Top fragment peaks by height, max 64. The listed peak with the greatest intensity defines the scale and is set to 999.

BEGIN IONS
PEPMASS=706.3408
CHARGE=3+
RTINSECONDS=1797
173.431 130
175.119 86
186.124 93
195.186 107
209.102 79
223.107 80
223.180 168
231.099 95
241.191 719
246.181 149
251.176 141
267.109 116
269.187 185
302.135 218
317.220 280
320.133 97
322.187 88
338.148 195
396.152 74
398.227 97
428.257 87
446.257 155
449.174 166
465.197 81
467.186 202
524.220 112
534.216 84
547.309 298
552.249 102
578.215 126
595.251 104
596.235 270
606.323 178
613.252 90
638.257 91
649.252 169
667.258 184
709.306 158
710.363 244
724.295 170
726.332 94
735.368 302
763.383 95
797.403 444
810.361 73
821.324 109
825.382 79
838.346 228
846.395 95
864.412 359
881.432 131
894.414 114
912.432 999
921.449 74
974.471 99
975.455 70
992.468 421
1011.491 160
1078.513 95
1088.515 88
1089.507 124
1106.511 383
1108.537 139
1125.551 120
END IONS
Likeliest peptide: (ac)-LLEAHEEQNVDSYTEAVK
Confidence: 0.90
Modified residues: acetylation on the N-terminus
Chemical formula: C91H141N23O35
Precursor mass error: +2.1 ppm
Explained intensity: 67%
Bonds covered: 14 of 17
Protein match: Alpha-soluble NSF attachment protein (Napa, Q9DB05)
Protein positions: 247-264
Peak identities: 209.102 internal AH, 231.099 internal TE, 241.191 a2, 246.181 y2, 251.176 b2-H2O, 267.109 internal HE, 269.187 b2, 302.135 internal VDS, 317.220 y3, 320.133 internal EAH-H2O, 338.148 internal EAH, 396.152 internal HEE, 398.227 b3, 428.257 y4-H2O, 446.257 y4, 465.197 internal VDSY, 467.186 internal EAHE, 547.309 y5, 606.323 b5, 710.363 y6, 735.368 b6, 797.403 y7, 846.395 b7-H2O, 864.412 b7, 894.414 y8-H2O, 912.432 y8, 974.471 b8-H2O, 975.455 b8-NH3, 992.468 b8, 1011.491 y9, 1078.513 a9, 1088.515 b9-H2O, 1106.511 b9, 1125.551 y10

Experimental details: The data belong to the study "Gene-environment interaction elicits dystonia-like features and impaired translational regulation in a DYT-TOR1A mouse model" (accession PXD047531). Sampled organism(s): Mus musculus. Tissue lysed in RIPA buffer, acetone precipitated, reduced and alkylated, separated by SDS-PAGE, each lane cut into 15 slices and digested in-gel with trypsin; nanoLC-MS/MS on Orbitrap Fusion, 30 min C18 gradient, HCD, data-dependent label-free acquisition. Experimental condition: material: cerebral cortex; treatment: naive (no nerve injury); fraction: 5. Digestion of the proteins employed trypsin. Peptides were fragmented with HCD and the spectra were recorded on Orbitrap Fusion.